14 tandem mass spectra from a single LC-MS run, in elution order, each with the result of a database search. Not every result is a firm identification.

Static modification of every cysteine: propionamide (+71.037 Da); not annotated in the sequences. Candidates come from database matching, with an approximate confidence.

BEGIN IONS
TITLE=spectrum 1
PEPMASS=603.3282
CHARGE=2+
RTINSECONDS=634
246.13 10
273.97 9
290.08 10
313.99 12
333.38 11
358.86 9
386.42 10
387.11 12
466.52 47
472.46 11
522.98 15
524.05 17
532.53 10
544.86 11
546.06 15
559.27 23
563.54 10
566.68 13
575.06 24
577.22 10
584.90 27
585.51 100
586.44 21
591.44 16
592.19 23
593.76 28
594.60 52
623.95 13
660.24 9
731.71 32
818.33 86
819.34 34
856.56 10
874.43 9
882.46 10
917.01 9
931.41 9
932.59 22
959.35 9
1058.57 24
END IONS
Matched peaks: y3 333.38 | y5 546.06 | y7 731.71 | y8 818.33 | y9 931.41 | y9^2 466.52 | y10^2 524.05 | y11^2 559.27 | b3 273.97 | b4 387.11 | b10 959.35 | b11 1058.57 | y2 or a3 246.13 | p-18^2 593.76 | p-17^2 594.60 | y8 iso1 819.34
Suggested sequence: SADISKGNVSVK with an M+1 precursor
ID confidence: secure, 99%
Chemical formula: C50H89N15O19
Bonds covered: 9 of 11
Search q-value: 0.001
Residues whose order the peaks leave open: K6-G7, N8-V9

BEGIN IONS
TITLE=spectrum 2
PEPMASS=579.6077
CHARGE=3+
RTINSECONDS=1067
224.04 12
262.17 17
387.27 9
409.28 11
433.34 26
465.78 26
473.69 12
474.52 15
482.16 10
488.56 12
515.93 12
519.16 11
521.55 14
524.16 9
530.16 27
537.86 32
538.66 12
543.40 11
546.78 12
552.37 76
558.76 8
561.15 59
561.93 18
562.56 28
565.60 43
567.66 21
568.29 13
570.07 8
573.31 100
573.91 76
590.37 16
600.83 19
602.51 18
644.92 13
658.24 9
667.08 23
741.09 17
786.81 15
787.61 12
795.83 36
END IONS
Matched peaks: y5 519.16 | y6 590.37 | y10^2 537.86 | y11^2 602.51 | y12^2 667.08 | b7^2 474.52 | b9^2 573.91 | b14^2 795.83
Suggested sequence: QQM[+15.9949]EEERQAAVAMAK with an M+1 precursor
ID confidence: uncertain, 55%
Other possibilities: QQM[+15.9949]EEERQ[+0.9840]AAVAMAK - outside chance, 20%; QQ[+0.9840]M[+15.9949]EEERQAAVAMAK - outside chance, 10%; Q[+0.9840]QM[+15.9949]EEERQAAVAMAK - outside chance, 10%

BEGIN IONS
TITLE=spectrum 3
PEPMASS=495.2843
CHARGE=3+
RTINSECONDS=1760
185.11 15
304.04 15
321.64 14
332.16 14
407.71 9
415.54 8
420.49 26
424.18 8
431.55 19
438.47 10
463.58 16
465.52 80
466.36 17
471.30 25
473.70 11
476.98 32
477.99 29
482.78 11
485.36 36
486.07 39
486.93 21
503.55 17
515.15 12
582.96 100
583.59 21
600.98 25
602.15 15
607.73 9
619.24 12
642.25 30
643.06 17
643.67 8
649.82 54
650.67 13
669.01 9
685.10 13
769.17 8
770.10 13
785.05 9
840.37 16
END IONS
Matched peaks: y6 642.25 | y10^2 486.07 | y14^2 649.82 | y15^2 685.10 | b2 185.11 | b9 769.17 | b10 840.37 | b14^2 619.24 | b5-17 424.18 | y6^2 or b7^2 321.64
Suggested sequence: IAGAKAEAGAPLADVK with an M+2 precursor
ID confidence: secure, 99%
Chemical formula: C65H112N18O21
Bonds covered: 6 of 15
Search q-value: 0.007
Residues whose order the peaks leave open: G3-A6, E7-G9, P11-D14, V15-K16

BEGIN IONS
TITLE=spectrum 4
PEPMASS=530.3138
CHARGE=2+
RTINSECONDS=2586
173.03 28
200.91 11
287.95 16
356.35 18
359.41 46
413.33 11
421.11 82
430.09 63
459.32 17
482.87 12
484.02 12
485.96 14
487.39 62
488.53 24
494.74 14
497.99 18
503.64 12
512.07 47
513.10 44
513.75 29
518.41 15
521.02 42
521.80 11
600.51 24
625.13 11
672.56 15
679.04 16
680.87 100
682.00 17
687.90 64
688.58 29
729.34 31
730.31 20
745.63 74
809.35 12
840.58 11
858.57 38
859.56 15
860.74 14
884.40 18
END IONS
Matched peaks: y3 359.41 | y4 487.39 | y5 600.51 | y6 729.34 | y7 858.57 | y7^2 430.09 | b4 459.32 | b8 884.40 | y7-18 840.58 | a2 173.03 | p-18^2 521.02 | y4 iso1 488.53 | y7 iso1 859.56
Suggested sequence: SLEELKAIR with an M+1 precursor
ID confidence: secure, 99%
Chemical formula: C46H83N13O15
Bonds covered: 6 of 8
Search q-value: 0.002
Residues whose order the peaks leave open: S1-L2, A7-I8

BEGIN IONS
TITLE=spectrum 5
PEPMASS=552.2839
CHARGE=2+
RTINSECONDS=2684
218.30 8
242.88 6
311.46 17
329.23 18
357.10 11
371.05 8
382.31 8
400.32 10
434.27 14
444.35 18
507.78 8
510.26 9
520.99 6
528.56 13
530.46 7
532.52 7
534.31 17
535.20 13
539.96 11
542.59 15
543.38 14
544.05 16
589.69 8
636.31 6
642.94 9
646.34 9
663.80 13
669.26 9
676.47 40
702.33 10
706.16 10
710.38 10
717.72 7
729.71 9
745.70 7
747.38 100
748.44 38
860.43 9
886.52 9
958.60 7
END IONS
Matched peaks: y2 218.30 | y6 676.47 | y7 747.38 | y8 860.43 | b4 357.10 | b9 886.52 | y10-18^2 507.78 | a4 or y3-18 329.23 | y7 iso1 748.44
Suggested sequence: AN[+0.9840]GIASLEEAK
ID confidence: secure, 98%
Chemical formula: C46H78N12O19
Mass error: +2.4 ppm
Bonds covered: 4 of 10
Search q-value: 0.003
Residues whose order the peaks leave open: A1-G3, S6-E9, A10-K11

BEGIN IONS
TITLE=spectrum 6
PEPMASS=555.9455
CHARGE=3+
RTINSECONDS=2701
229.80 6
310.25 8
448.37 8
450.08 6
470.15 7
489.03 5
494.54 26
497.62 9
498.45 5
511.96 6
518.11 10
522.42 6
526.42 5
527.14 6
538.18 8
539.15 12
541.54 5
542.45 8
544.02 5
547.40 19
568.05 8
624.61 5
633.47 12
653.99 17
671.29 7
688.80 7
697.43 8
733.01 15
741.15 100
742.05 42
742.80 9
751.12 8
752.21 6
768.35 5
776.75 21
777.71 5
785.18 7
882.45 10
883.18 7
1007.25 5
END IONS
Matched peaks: y4 542.45 | y5 671.29 | y7^2 450.08 | y9^2 568.05 | y11^2 653.99 | y12^2 741.15 | y12^3 494.54 | y13^2 776.75 | b8^2 448.37 | b9^2 or b13^3 497.62 | y13^3 or y8^2 518.11
Suggested sequence: LACGDVHKVEFYGR with an M+1 precursor
ID confidence: secure, 99%
Chemical formula: C74H113N21O21S
Bonds covered: 8 of 13
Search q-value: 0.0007
Residues whose order the peaks leave open: G4-D5, V6-H7, F11-R14

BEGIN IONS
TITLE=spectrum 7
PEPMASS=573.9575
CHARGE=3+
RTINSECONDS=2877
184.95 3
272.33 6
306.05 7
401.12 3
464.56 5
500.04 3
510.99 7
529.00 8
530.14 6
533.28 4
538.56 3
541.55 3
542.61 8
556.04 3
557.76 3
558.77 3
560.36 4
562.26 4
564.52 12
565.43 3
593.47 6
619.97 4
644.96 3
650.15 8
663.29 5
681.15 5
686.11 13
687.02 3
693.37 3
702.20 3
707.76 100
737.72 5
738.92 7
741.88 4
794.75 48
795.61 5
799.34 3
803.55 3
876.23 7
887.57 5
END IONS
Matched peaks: y9^2 464.56 | y10^2 529.00 | y11^2 593.47 | y12^2 650.15 | y13^2 707.76 | y14^2 794.75 | b2 306.05 | b5 663.29
Suggested sequence: MCDLEEAQGRVVVAK with an M+1 precursor
ID confidence: probable, 95%
Chemical formula: C71H123N21O24S2
Bonds covered: 6 of 14
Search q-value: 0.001
Residues whose order the peaks leave open: A7-K15

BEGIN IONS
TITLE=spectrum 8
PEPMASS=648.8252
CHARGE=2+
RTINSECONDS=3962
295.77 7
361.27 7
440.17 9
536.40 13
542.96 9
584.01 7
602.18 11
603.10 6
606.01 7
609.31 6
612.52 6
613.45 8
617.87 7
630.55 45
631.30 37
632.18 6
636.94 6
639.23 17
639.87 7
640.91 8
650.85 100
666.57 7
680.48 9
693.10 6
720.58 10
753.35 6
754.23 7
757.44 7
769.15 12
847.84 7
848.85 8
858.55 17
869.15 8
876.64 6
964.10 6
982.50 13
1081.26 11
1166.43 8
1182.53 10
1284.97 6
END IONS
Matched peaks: y6 754.23 | y7 869.15 | y8 982.50 | y9 1081.26 | y10 1182.53 | p-18^2 639.23
Suggested sequence: ITVLDEYADEK with an M+1 precursor
ID confidence: probable, 85%
Other possibilities: anything else - outside chance, 15%
Chemical formula: C57H90N12O22
Bonds covered: 5 of 10
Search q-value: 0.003
Residues whose order the peaks leave open: E6-K11

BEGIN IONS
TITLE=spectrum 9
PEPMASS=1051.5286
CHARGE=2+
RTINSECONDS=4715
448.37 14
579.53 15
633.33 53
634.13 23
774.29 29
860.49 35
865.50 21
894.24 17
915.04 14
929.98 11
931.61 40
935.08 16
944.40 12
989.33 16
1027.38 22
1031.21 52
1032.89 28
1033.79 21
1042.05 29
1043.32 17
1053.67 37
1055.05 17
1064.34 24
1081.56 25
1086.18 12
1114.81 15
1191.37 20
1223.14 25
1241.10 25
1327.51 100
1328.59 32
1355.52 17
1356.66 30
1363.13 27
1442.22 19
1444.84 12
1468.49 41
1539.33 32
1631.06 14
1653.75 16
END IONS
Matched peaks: y6 633.33 | y8 860.49 | y9 931.61 | y13 1327.51 | y17^2 894.24 | b7 774.29 | b13 1355.52 | b14 1468.49 | b15 1539.33 | b16 1653.75 | p-18^2 1042.05 | y13 iso1 1328.59
Suggested sequence: ITVTDEDPVEAANIANETAK with an M+1 precursor
ID confidence: secure, 99%
Chemical formula: C88H145N23O36
Bonds covered: 8 of 19
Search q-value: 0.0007
Residues whose order the peaks leave open: I1-V3, T4-D7, P8-A11, E17-K20

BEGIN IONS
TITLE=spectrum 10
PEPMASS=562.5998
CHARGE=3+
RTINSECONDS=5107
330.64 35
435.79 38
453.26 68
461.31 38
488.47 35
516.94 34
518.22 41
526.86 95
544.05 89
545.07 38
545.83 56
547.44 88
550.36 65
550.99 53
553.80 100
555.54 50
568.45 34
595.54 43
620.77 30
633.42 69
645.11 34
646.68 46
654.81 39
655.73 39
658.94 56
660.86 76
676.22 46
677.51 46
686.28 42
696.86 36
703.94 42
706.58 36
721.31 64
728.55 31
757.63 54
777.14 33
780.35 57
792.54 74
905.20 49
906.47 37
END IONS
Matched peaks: y6 633.42 | y7 780.35 | y12^2 654.81 | b8^2 453.26 | b9^2 526.86
Suggested sequence: FNDEGTQLFADATQK with an M+1 precursor
ID confidence: favoured, 65%
Other possibilities: anything else - outside chance, 35%

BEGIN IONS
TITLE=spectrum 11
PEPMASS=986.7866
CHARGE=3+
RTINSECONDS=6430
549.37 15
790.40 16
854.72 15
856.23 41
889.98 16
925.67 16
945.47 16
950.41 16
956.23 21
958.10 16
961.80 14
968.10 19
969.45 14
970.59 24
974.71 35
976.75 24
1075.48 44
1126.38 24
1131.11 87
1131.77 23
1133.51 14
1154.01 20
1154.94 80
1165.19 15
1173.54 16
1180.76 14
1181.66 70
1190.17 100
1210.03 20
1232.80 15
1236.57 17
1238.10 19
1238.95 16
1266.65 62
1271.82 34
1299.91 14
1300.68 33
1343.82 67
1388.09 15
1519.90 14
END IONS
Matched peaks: y14^2 856.23 | y18^2 1075.48 | y19^2 1126.38 | y20^2 1154.94 | y21^2 1190.17 | y22^2 1271.82 | y23^2 1299.91 | y24^2 1343.82 | b19-18^2 970.59 | b9-18 or y13-18^2 790.40
Suggested sequence: DGVSGYAGTGPWVLSEHEDNQYATFTR with an M+1 precursor
ID confidence: probable, 90%
Chemical formula: C130H185N35O45
Bonds covered: 8 of 26
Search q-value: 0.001
Residues whose order the peaks leave open: D1-V3, G10-V13, L14-R27

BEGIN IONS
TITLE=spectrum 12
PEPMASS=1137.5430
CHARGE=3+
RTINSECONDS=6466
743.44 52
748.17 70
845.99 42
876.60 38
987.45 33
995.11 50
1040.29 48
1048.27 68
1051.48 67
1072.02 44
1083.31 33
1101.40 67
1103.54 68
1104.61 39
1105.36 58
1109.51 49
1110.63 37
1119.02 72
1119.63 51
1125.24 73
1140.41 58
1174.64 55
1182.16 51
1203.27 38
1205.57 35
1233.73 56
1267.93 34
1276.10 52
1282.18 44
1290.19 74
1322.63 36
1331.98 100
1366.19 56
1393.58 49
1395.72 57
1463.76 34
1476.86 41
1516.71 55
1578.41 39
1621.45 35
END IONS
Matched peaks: y8 748.17 | y17^2 845.99 | y22^2 1125.24 | y23^2 1182.16 | y25^2 1282.18 | y32^2 1621.45 | b11 1048.27 | b23^2 1203.27 | b24^2 1267.93 | b26^2 1331.98
Suggested sequence: APMAGISYGAENLKDN[+0.9840]SLDTAWVEGASGSGVGER
ID confidence: uncertain, 50%
Other possibilities: APMAGISYGAENLKDNSLDTAWVEGASGSGVGER with an M+1 precursor - outside chance, 20%; APMAGISYGAEN[+0.9840]LKDNSLDTAWVEGASGSGVGER - outside chance, 20%

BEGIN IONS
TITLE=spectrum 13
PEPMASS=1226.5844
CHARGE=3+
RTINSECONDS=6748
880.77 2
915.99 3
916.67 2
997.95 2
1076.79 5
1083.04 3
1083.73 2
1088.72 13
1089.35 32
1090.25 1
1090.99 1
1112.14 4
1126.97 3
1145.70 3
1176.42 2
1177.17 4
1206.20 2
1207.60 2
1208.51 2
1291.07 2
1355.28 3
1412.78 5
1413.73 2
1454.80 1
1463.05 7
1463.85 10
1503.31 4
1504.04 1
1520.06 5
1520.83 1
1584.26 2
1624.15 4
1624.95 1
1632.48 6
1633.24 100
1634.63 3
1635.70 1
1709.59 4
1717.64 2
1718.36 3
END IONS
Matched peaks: y18^2 997.95 | y22^2 1177.17 | y27^2 1463.85 | y28^2 1520.06 | y30^2 1633.24 | y31^3 1126.97 | y32^2 1718.36 | b21^2 1088.72
Suggested sequence: ELGLPEITDEEVEAGTYAN[+0.9840]GSQDMPDRDVVADLK
ID confidence: favoured, 70%
Other possibilities: ELGLPEITDEEVEAGTYANGSQ[+0.9840]DMPDRDVVADLK - outside chance, 10%; ELGLPEITDEEVEAGTYANGSQDMPDRDVVADLK with an M+1 precursor - outside chance, 5%; anything else - outside chance, 15%

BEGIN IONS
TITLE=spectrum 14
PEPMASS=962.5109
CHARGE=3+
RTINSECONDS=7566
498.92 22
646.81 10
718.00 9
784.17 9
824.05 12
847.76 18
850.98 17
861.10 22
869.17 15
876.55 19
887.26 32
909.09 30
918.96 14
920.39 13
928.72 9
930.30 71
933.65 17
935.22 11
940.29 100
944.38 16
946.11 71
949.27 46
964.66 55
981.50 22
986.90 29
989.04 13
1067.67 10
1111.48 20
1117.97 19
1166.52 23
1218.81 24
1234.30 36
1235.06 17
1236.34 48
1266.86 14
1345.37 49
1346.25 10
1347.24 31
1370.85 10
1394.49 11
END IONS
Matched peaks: y11 1234.30 | y26^2 1345.37 | b8 784.17 | b10^2 498.92 | b11 1067.67 | b12 1166.52 | b14 1394.49
Suggested sequence: VPTGSLTQLVAVVEGTVTADQVNEAMKK
ID confidence: favoured, 75%
Other possibilities: anything else - outside chance, 25%

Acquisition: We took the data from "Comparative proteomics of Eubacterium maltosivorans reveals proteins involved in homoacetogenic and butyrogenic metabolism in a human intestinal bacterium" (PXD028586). Organism: Eubacterium maltosivorans. Eubacterium maltosivorans, a human intestinal acetogen, was grown on lactate plus acetate, on H2/CO2, or on glucose to find proteins involved in lactate use and in the Wood-Ljungdahl pathway. Cell proteomes from each growth condition (three biological replicates each) were compared. The sample: material: cells; time: late exponential phase. Proteins were proteolysed with trypsin. Run on LTQ Orbitrap, fragmented with CID. Expect fragment mass errors of up to 0.5 m/z.